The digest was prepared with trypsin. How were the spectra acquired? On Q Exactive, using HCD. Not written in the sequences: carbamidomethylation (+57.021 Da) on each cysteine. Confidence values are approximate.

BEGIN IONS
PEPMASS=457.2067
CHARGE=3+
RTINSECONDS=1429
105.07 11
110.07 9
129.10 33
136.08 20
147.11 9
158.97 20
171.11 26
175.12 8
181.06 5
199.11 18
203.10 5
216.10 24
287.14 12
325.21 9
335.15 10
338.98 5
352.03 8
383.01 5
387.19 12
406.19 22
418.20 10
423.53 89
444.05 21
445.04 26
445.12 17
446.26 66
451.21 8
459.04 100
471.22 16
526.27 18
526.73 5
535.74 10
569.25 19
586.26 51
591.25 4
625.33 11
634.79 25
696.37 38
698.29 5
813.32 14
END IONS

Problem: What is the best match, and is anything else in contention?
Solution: TPTEKDEYACR
How sure: almost certain, 99%

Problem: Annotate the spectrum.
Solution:
  175.12 y1+
  335.15 y2+
  406.19 y3+
  569.25 y4+
  698.29 y5+
  813.32 y6+
  471.22 y7++
  535.74 y8++
  586.26 y9++
  634.79 y10++
  423.53 y10+++
  199.11 b2+
  526.73 y8-H2O++
  171.11 a2+
  451.21 precursor-H2O+++
  136.08 imm. Y